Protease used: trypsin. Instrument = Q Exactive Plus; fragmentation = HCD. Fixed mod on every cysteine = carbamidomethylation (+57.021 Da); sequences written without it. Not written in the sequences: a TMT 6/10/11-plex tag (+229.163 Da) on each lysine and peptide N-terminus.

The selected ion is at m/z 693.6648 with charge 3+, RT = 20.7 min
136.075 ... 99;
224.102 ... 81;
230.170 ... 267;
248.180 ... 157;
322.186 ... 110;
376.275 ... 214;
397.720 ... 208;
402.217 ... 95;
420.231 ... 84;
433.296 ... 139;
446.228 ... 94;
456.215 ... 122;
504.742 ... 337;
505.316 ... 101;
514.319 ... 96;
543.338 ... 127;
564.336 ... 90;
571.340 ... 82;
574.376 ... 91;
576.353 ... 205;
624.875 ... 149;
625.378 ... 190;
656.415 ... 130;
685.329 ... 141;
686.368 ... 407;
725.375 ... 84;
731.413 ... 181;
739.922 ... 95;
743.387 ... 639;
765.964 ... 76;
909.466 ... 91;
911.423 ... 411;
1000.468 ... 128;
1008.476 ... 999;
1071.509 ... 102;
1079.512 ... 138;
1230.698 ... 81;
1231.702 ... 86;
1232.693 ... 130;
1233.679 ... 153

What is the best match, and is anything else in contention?
VANGDGPCAPPEYAEFR
Estimated probability: 99%
Not ruled out: none close

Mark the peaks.
| m/z | ion |
|---|---|
| 136.075 | immonium Y |
| 230.170 | whole tag |
| 322.186 | y2+ |
| 456.215 | y7++ |
| 504.742 | y8++ |
| 514.319 | b3+ |
| 571.340 | b4+ |
| 685.329 | y5+ |
| 686.368 | b5+ |
| 725.375 | b6-H2O+ |
| 743.387 | b6+ |
| 911.423 | y7+ |
| 1000.468 | b8+ |
| 1008.476 | y8+ |
| 1071.509 | b9+ |
| 1079.512 | y9+ |

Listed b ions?
b3, b4, b5, b6, b8 and b9.